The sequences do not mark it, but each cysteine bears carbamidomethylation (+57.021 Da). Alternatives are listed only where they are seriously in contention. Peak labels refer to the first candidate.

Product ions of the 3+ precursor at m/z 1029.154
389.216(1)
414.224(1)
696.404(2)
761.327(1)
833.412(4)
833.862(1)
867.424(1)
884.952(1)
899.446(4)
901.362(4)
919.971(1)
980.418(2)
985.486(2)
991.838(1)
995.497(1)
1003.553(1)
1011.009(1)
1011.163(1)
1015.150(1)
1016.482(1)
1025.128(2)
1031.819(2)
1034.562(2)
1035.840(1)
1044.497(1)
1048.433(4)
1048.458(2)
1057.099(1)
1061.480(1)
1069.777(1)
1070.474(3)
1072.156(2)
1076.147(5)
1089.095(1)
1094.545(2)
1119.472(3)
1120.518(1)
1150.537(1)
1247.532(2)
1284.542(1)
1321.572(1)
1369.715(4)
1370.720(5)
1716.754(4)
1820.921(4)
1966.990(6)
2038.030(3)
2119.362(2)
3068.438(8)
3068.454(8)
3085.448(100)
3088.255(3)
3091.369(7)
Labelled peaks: b7 (696.404) | y7 (901.362) | b18++ (919.971) | y17++ (980.418) | b20-NH3++ (1011.009) | y8 (1048.433) | y9 (1119.472) | y10 (1247.532) | b13 (1369.715) | b13 isotope (1370.720) | y15 (1716.754) | b18-H2O (1820.921) | b19 (1966.990) | b20 (2038.030) | precursor (3085.448)
Candidate: VKGPQVSPGYLDQPEATAQAFDEDGFYR
Assignment confidence: probable, 90%
Molecular formula: C138H201N35O46 | Intensity explained: 64% | Backbone bonds with an ion: 7 of 27 | Protein's organism: Caulobacter vibrioides | Observed mass: 3084.440 Da | Order not fixed by the main ion series: V1-S7, P8-L11, D12-Q13, P14-A18, D22-R28

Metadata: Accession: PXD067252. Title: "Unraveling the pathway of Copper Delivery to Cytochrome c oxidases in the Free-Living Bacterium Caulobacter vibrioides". Sample source (organism): Caulobacter vibrioides NA1000. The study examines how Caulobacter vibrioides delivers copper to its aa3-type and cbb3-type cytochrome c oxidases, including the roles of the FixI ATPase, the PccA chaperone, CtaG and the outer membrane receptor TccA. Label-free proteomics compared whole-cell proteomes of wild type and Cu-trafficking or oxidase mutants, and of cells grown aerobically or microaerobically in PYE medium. The sample: strain: NA1000; material: whole cells. The protease used was trypsin. Instrument used: timsTOF Pro.